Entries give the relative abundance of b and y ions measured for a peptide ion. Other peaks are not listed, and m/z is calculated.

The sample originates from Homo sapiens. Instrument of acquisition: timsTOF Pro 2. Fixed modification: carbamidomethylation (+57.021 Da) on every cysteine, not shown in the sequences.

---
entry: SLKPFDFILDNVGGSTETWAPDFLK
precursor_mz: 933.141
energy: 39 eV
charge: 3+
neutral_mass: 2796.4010
mass_to_charge: [260.197, 329.218, 522.292, 531.305, 588.819, 604.303, 619.345, 645.840, 676.330, 688.366, 690.382, 695.374, 704.841, 752.396, 754.375, 811.396, 835.435, 846.436, 868.910, 876.461, 910.957, 925.452, 948.519, 961.481, 977.509, 1055.528, 1061.603, 1090.039, 1106.552, 1138.565, 1176.630, 1196.079, 1207.599, 1294.631, 1408.674]
height: [43, 6, 52, 60, 77, 68, 56, 82, 100, 50, 80, 24, 61, 92, 63, 85, 66, 32, 62, 77, 71, 75, 50, 59, 30, 71, 27, 59, 46, 47, 50, 76, 36, 28, 65]
ion: ["y(2)", "b(3)", "y(4)", "b(9)++", "b(10)++", "y(10)++", "y(5)", "b(11)++", "y(12)++", "b(6)", "y(6)", "b(12)++", "y(13)++", "b(14)++", "y(14)++", "y(15)++", "b(7)", "b(16)++", "y(16)++", "y(7)", "b(17)++", "y(17)++", "b(8)", "b(18)++", "y(8)", "y(19)++", "b(9)", "b(20)++", "y(9)", "b(21)++", "b(10)", "b(22)++", "y(10)", "y(11)", "y(13)"]

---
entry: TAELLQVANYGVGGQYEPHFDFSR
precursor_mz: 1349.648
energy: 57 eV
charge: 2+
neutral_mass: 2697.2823
mass_to_charge: [415.219, 656.361, 671.315, 905.426, 1259.663, 1595.724]
height: [73, 49, 100, 39, 74, 52]
ion: ["b(4)", "b(6)", "y(5)", "y(7)", "b(12)", "y(14)"]

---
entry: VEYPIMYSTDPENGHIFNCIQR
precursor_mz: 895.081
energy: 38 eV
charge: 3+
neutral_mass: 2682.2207
mass_to_charge: [229.118, 392.182, 489.234, 544.277, 602.318, 629.809, 690.335, 733.359, 742.857, 800.370, 837.404, 850.894, 894.410, 896.422, 975.942, 983.454, 1041.462, 1098.004, 1144.568, 1146.530, 1228.062]
height: [12, 33, 20, 45, 54, 26, 15, 29, 100, 32, 24, 32, 55, 35, 39, 33, 35, 34, 8, 28, 28]
ion: ["b(2)", "b(3)", "b(4)", "y(8)++", "b(5)", "y(10)++", "y(5)", "b(6)", "y(12)++", "y(13)++", "y(6)", "y(14)++", "y(15)++", "b(7)", "y(16)++", "b(8)", "y(17)++", "y(18)++", "y(9)", "y(19)++", "y(20)++"]

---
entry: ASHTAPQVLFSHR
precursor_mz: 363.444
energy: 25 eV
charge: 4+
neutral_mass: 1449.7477
mass_to_charge: [296.135, 399.210, 468.220, 546.278, 659.362, 758.431, 1155.627]
height: [62, 65, 100, 69, 84, 60, 9]
ion: ["b(3)", "y(3)", "b(5)", "y(4)", "y(5)", "y(6)", "y(10)"]

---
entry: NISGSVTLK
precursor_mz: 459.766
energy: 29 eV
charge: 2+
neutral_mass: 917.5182
mass_to_charge: [228.134, 361.245, 460.313, 547.345, 604.366, 691.398]
height: [63, 21, 42, 49, 43, 100]
ion: ["b(2)", "y(3)", "y(4)", "y(5)", "y(6)", "y(7)"]

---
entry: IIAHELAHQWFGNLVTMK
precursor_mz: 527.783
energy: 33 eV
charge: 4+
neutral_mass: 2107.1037
mass_to_charge: [227.175, 339.203, 379.201, 435.271, 443.251, 478.269, 564.314, 885.494, 909.486, 1013.553]
height: [100, 52, 93, 76, 97, 67, 20, 58, 42, 8]
ion: ["b(2)", "b(6)++", "y(3)", "b(4)", "b(8)++", "y(4)", "b(5)", "b(8)", "y(8)", "b(9)"]

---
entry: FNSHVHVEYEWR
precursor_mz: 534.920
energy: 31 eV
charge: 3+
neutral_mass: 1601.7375
mass_to_charge: [349.151, 361.198, 361.672, 475.728, 490.241, 509.741, 557.259, 585.278, 621.781, 627.804, 653.304, 671.320, 714.820, 722.337, 728.342, 782.347, 821.405, 881.415, 950.448, 1018.474, 1113.511, 1117.542]
height: [68, 99, 49, 80, 41, 39, 49, 69, 36, 33, 58, 75, 6, 47, 100, 59, 45, 51, 36, 49, 73, 56]
ion: ["b(3)", "y(2)", "b(6)++", "b(8)++", "y(3)", "y(7)++", "b(9)++", "b(5)", "b(10)++", "y(9)++", "y(4)", "y(10)++", "b(11)++", "b(6)", "y(11)++", "y(5)", "b(7)", "y(6)", "b(8)", "y(7)", "b(9)", "y(8)"]

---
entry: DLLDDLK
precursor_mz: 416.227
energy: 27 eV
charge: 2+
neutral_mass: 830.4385
mass_to_charge: [229.118, 260.197, 342.202, 375.224, 457.229, 490.251, 572.256, 603.335, 716.419]
height: [7, 22, 12, 20, 12, 100, 4, 50, 10]
ion: ["b(2)", "y(2)", "b(3)", "y(3)", "b(4)", "y(4)", "b(5)", "y(5)", "y(6)"]

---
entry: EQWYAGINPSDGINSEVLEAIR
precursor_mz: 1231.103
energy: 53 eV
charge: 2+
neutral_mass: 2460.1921
mass_to_charge: [359.240, 444.188, 488.283, 601.367, 607.251, 678.288, 700.435, 735.310, 829.478, 848.394, 916.510, 962.437, 1030.553, 1200.658, 1499.770, 1613.813]
height: [61, 39, 46, 83, 100, 48, 42, 30, 31, 13, 34, 29, 21, 13, 94, 12]
ion: ["y(3)", "b(3)", "y(4)", "y(5)", "b(4)", "b(5)", "y(6)", "b(6)", "y(7)", "b(7)", "y(8)", "b(8)", "y(9)", "y(11)", "y(14)", "y(15)"]

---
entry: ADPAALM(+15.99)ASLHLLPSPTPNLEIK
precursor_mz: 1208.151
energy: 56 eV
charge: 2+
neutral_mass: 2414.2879
mass_to_charge: [502.324, 539.282, 686.318, 713.419, 757.355, 1095.604, 1208.688, 1320.698, 1458.832]
height: [72, 94, 85, 100, 36, 71, 100, 56, 12]
ion: ["y(4)", "b(6)", "b(7)", "y(6)", "b(8)", "y(10)", "y(11)", "b(13)", "y(13)"]

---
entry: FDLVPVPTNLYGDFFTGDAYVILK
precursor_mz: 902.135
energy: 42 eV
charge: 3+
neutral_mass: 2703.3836
mass_to_charge: [263.103, 373.281, 376.187, 472.349, 475.255, 490.277, 563.811, 572.308, 635.413, 637.345, 671.376, 706.450, 723.369, 821.477, 861.443, 869.477, 878.498, 918.464, 979.546, 1017.515, 1096.604, 1115.575, 1126.614, 1165.109, 1273.683, 1388.710, 1431.715, 1445.731, 1578.784, 1608.794]
height: [38, 46, 67, 44, 62, 38, 44, 34, 11, 41, 68, 40, 4, 27, 69, 38, 100, 43, 85, 34, 41, 50, 18, 21, 23, 25, 27, 25, 27, 21]
ion: ["b(2)", "y(3)", "b(3)", "y(4)", "b(4)", "y(9)++", "y(10)++", "b(5)", "y(5)", "y(11)++", "b(6)", "y(6)", "y(13)++", "y(7)", "y(15)++", "b(8)", "y(8)", "y(16)++", "y(9)", "y(18)++", "b(10)", "y(20)++", "y(10)", "y(21)++", "y(11)", "y(12)", "b(13)", "y(13)", "b(14)", "y(14)"]

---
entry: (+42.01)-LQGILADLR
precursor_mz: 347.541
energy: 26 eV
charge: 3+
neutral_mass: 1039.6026
mass_to_charge: [288.203, 379.232, 403.230, 454.266, 474.267, 567.350, 587.351]
height: [100, 68, 45, 68, 96, 45, 52]
ion: ["y(2)", "y(7)++", "y(3)", "b(4)", "y(4)", "b(5)", "y(5)"]